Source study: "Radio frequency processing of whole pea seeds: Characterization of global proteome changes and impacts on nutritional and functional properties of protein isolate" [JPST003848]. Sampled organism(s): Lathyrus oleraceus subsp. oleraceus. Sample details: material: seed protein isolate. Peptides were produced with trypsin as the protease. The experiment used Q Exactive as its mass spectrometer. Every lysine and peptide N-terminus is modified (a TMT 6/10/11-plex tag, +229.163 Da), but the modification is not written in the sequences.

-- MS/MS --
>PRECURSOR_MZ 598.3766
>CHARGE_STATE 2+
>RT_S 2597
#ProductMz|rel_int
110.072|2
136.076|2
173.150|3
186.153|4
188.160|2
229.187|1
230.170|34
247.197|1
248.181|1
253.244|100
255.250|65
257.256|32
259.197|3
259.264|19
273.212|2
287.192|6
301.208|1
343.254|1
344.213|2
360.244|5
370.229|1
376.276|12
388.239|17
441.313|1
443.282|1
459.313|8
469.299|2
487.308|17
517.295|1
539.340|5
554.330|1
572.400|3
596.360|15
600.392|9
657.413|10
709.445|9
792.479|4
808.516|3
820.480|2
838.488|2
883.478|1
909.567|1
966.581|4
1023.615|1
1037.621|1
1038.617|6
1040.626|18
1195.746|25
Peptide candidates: {"GTVLGYK": "confident, 99%"}
Modified residues: only the fixed ones | Calculated monoisotopic mass: 1194.7378 Da | Intensity explained: 41% | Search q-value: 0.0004 | Neutral mass: 1194.739 Da | Residues the ladder does not order: none
Annotation:
imm. Y: 136.076
tag ion: 230.170
a1: 259.197
b1: 287.192
a2: 360.244
b2-H2O: 370.229
y1: 376.276
b2: 388.239
a3: 459.313
b3-H2O: 469.299
b3: 487.308
y2: 539.340
a4: 572.400
y3: 596.360
b4: 600.392
b5: 657.413
y4: 709.445
a6: 792.479
y5: 808.516
b6: 820.480
y6: 909.567
precursor: 1195.746